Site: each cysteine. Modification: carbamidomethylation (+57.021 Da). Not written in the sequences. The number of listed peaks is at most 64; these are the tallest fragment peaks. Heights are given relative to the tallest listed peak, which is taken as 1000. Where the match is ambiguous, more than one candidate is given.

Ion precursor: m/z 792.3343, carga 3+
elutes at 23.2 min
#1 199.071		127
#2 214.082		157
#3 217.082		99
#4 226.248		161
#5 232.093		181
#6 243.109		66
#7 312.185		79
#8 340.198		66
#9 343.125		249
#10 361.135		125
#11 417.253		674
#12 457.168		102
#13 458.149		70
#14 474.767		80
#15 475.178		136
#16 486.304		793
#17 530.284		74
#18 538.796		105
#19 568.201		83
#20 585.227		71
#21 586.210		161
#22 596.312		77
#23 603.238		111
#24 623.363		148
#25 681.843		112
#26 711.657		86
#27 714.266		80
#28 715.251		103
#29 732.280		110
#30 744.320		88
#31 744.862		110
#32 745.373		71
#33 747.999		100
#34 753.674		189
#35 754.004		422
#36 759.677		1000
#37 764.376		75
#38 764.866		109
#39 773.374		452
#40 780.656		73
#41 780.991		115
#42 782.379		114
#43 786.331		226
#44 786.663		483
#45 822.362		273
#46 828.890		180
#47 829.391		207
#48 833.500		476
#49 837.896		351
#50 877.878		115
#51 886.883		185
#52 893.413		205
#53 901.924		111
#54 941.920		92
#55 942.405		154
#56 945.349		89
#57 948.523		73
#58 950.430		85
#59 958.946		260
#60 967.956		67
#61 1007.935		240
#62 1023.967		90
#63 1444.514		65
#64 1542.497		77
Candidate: SGSENQEGGS(ph)GNDQDPLHPNKK (99%)
Explained intensity: 78%; Bond coverage: 13 of 21; Neutral mass: 2373.981 Da
Peak assignments:
759.677 precursor-H3PO4+++
486.304 y4
417.253 y7++
786.663 precursor-NH3+++
833.500 y7
773.374 y15-H3PO4++
837.896 y16-H3PO4++
822.362 y15++
958.946 y18-H3PO4++
343.125 b4-H2O
1007.935 y18++
786.331 precursor-H2O+++
886.883 y16++
232.093 b3
586.210 b6-NH3
214.082 b3-H2O
942.405 y17-NH3++
623.363 y5
475.178 b5
199.071 internal SE-H2O
361.135 b4
877.878 y16-H2O++
681.843 y12++
603.238 b6
901.924 y17-H3PO4++
732.280 b7
744.862 y14-H3PO4++
538.796 y9++
715.251 b7-NH3
457.168 b5-H2O
217.082 internal SE
945.349 b18++
744.320 y20+++
714.266 b7-H2O
474.767 y8++
312.185 y5++
1542.497 b15
596.312 y10++
530.284 y9-NH3++
948.523 y8
585.227 b6-H2O
458.149 b5-NH3
340.198 internal PNK
243.109 internal NQ
1444.514 b15-H3PO4

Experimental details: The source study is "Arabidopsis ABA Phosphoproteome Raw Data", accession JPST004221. This sample is of Arabidopsis thaliana origin. The study tracks how the Arabidopsis phosphoproteome responds to abscisic acid over time in shoots and roots. Two-week-old wild-type Col-0 seedlings were treated with 50 µM ABA for 0, 15, 30 and 90 min, with three independent biological replicates per condition. Experimental condition: strain: Col-0; genotype: wild type; material: shoot; treatment: abscisic acid (ABA); dose: 50 µM; time: 90 min; extract: phosphopeptide enrichment (HAMMOC). Enzyme used for proteolysis: trypsin. Fragment spectra were generated by HCD and measured on Q Exactive.